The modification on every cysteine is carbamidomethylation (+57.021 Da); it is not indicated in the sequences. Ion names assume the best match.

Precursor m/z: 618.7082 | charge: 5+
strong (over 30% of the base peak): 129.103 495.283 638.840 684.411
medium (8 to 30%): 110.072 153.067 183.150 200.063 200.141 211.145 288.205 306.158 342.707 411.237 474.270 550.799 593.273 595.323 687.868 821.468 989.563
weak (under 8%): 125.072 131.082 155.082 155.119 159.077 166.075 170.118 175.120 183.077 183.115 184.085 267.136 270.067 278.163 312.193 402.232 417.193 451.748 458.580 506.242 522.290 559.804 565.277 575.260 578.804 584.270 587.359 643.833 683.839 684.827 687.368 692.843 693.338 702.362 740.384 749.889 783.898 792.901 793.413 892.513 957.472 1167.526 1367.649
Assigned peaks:
- 110.072: immonium H
- 131.082: internal GT-CO
- 159.077: internal GT
- 175.120: y1
- 183.115: b3-NH3 2+
- 183.150: internal PL-CO
- 211.145: internal PL
- 288.205: y2
- 306.158: internal PAH
- 312.193: internal PLT
- 342.707: y6 2+
- 402.232: y7-H2O 2+
- 411.237: y7 2+
- 458.580: y13 3+
- 474.270: y4
- 495.283: y9 2+
- 550.799: y10-H2O 2+
- 559.804: y10 2+
- 587.359: y5
- 595.323: y11 2+
- 638.840: y12 2+
- 684.411: y6
- 687.368: y13 2+
- 687.868: y13 2+ isotope
- 821.468: y7
- 892.513: y8
- 989.563: y9
Candidate: (+43.01)-KPLTSTSESHSGTLSCPSAEPAHPLGELR (fairly confident)
Calculated monoisotopic mass: 3088.4884 Da
Bond coverage: 12 of 28
Protein's organism: Homo sapiens
Neutral mass: 3088.505 Da
Stretches of unproven order: K1-C16, G26-E27

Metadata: Species sampled: Homo sapiens. Tandem mass spectra were obtained by HCD.